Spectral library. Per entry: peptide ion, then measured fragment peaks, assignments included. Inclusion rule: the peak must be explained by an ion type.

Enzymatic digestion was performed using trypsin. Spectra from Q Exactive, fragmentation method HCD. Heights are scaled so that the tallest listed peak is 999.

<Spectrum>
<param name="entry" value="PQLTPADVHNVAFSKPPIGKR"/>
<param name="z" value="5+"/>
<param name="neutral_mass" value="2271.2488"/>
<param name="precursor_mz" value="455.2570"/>
<mz>120.081 175.120 186.125 198.125 216.135 226.120 284.126 285.691 334.217 339.204 360.239 398.264 422.243 440.252 441.781 450.247 473.320 484.285 493.314 515.318 537.278 550.836 555.649 570.375 579.329 586.809 611.677 634.299 657.393 667.427 723.369 725.920 726.415 882.554</mz>
<RelativeIntensity>165 213 51 92 163 487 103 78 754 281 201 74 238 423 60 70 50 143 52 251 188 150 137 347 157 117 166 52 90 999 57 68 96 54</RelativeIntensity>
<label>"immonium F" "y1" "int GK" "a2" "int SK" "b2" "int PAD" "y5^2" "y6^2" "b3" "y3" "y7^2" "b4-H2O" "b4" "y8^2" "int VHNV" "y4" "y13^3" "int PPIGK" "y9^2" "b10^2" "y10^2" "y15^3" "y5" "y16^3" "b11^2" "y17^3" "int PADVHN" "y12^2" "y6" "b7" "y13^2" "y13^2 isotope" "y8"</label>
</Spectrum>
Confidence: 99%

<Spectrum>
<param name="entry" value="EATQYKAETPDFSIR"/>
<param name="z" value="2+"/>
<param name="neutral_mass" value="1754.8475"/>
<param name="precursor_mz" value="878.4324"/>
<mz>175.119 212.103 230.114 283.139 284.124 292.163 301.148 412.182 430.194 522.302 582.304 593.257 734.387 792.399 835.422 869.422 869.924 964.480 1035.507 1163.598 1326.666</mz>
<RelativeIntensity>69 61 228 77 63 76 62 117 78 665 70 84 484 99 338 402 524 439 999 457 233</RelativeIntensity>
<label>"y1" "int TQ-H2O" "int TQ" "int ATQ-H2O" "b3-H2O" "int YK" "int ATQ" "b4-H2O" "b4" "y4" "y10^2" "b5" "y6" "b7" "y7" "p-H2O^2" "p-NH3^2" "y8" "y9" "y10" "y11"</label>
</Spectrum>
Confidence: 99%

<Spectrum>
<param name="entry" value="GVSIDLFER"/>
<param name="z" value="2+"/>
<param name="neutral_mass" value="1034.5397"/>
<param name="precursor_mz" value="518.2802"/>
<mz>120.081 129.103 157.098 173.129 175.119 201.123 226.120 244.130 304.164 316.151 451.230 509.276 509.773 564.315 792.427 879.459</mz>
<RelativeIntensity>419 643 211 355 228 133 96 127 74 90 118 28 30 414 207 999</RelativeIntensity>
<label>"immonium F" "a2" "b2" "int SI-CO" "y1" "int SI" "b3-H2O" "b3" "y2" "int SID" "y3" "p-H2O^2" "p-H2O^2 isotope" "y4" "y6" "y7"</label>
</Spectrum>
Confidence: 90%

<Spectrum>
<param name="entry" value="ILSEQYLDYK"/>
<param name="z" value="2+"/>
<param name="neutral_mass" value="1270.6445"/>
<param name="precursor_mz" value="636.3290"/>
<mz>129.103 136.075 147.113 199.180 227.175 310.176 314.206 327.130 345.141 425.202 508.204 538.288 701.358 812.382 829.409 958.455 1045.485 1158.572</mz>
<RelativeIntensity>146 160 90 688 232 261 35 75 89 82 46 102 172 45 123 110 999 114</RelativeIntensity>
<label>"y1-H2O" "immonium Y" "y1" "a2" "b2" "y2" "b3" "int SEQ-H2O" "int SEQ" "y3" "int SEQY" "y4" "y5" "y6-NH3" "y6" "y7" "y8" "y9"</label>
</Spectrum>
Confidence: 99%

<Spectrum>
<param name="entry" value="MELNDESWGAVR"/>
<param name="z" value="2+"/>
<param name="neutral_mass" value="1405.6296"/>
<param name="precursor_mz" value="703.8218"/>
<mz>175.119 228.135 233.096 261.091 274.188 343.162 345.227 374.174 402.247 588.326 675.356 786.388 804.401 919.426 1016.449 1033.470 1129.523 1146.558 1258.567 1275.600</mz>
<RelativeIntensity>200 136 480 990 36 57 48 123 397 354 660 50 513 584 148 999 155 859 57 132</RelativeIntensity>
<label>"y1" "int LN" "a2" "b2" "y2" "int LND" "y3" "b3" "y4" "y5" "y6" "y7-H2O" "y7" "y8" "y9-NH3" "y9" "y10-NH3" "y10" "y11-NH3" "y11"</label>
</Spectrum>
Confidence: 99%